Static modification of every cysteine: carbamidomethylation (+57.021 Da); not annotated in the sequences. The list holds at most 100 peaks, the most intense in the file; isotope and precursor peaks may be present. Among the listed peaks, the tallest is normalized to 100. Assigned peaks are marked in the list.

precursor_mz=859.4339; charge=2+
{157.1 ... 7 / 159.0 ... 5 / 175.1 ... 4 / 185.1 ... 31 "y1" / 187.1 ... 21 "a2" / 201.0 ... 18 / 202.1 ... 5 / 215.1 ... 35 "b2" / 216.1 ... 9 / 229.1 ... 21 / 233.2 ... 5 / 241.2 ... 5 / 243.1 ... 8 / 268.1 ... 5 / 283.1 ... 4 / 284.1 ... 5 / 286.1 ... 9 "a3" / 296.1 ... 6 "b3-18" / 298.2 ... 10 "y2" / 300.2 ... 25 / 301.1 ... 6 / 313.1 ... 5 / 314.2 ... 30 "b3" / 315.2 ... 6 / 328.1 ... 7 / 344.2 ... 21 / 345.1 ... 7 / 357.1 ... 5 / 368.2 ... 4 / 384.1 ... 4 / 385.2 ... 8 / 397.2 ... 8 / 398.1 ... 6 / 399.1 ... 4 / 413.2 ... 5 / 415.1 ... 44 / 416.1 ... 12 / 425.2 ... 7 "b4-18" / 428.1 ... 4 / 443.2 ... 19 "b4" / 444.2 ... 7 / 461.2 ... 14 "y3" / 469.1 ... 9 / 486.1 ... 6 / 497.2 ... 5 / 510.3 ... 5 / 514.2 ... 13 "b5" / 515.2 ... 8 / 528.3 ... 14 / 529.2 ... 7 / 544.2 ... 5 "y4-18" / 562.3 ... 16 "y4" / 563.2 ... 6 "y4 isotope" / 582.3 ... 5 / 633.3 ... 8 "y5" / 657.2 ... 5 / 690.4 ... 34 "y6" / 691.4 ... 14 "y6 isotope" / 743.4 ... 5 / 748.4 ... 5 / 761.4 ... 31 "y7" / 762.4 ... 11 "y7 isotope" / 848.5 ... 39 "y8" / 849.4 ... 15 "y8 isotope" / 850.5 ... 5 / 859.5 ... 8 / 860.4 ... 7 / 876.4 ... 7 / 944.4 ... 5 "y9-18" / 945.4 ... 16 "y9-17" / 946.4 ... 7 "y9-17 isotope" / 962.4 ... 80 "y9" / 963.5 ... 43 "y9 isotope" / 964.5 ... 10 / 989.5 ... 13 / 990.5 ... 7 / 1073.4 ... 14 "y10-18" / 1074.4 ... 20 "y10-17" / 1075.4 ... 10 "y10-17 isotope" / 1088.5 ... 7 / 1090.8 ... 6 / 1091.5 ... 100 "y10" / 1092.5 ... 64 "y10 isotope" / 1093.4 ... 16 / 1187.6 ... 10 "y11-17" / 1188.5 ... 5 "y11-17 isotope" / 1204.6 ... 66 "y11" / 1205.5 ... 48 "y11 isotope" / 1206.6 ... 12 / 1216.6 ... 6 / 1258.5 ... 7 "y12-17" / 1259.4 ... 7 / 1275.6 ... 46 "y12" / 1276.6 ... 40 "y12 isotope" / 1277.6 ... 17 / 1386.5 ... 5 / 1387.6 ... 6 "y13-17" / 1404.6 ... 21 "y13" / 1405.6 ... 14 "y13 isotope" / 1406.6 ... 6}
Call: VDVEALENSAGATYIR[+10.0083] (confidence 99%)
Calculated mass: 1716.8558 Da
Explained intensity: 66%
Bonds covered: 14 of 15
Measured neutral mass: 1716.853 Da

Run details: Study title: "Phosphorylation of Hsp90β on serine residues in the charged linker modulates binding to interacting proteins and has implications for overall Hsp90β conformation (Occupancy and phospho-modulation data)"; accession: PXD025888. The material is from Homo sapiens. The instrument in this experiment was Orbitrap Fusion. Low-resolution MS/MS; allow 0.5 m/z on fragment masses.